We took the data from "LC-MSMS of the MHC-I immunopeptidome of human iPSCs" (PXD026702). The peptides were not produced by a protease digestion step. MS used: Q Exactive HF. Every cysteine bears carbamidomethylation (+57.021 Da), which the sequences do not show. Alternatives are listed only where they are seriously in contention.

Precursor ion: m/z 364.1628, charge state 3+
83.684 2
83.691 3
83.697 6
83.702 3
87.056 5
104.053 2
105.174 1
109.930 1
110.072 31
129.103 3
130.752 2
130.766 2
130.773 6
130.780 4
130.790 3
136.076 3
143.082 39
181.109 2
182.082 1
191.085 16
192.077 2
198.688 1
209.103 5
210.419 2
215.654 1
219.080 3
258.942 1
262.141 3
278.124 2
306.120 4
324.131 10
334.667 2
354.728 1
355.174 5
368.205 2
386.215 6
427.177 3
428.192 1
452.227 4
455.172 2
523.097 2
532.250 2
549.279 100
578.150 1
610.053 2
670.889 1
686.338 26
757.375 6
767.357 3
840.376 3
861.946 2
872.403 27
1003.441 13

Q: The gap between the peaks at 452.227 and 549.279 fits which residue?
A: The residue mass of proline (P) is 97.053, which matches the gap of 97.052.

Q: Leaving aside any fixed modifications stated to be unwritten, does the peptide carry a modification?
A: Modifications to report: none.

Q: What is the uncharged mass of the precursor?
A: 1089.467 Da, where the mass equals 3 times (m/z − 1.00728).

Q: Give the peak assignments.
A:
- 87.056: imm N
- 104.053: imm M
- 110.072: imm H
- 136.076: imm Y
- 181.109: internal AH-CO
- 182.082: y1+
- 191.085: a2+
- 209.103: internal AH
- 219.080: b2+
- 324.131: internal DAH
- 368.205: internal PNR
- 428.192: y7-NH3++
- 452.227: y3+
- 455.172: internal MDAH
- 532.250: y4-NH3+
- 549.279: y4+
- 686.338: y5+
- 757.375: y6+
- 872.403: y7+
- 1003.441: y8+

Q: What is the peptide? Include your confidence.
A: SMDAHPNRY (confidence 99%)

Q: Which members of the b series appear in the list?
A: b2.

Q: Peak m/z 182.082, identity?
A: The ion y1+ accounts for m/z 182.082: the last residue (Y), charge 1+.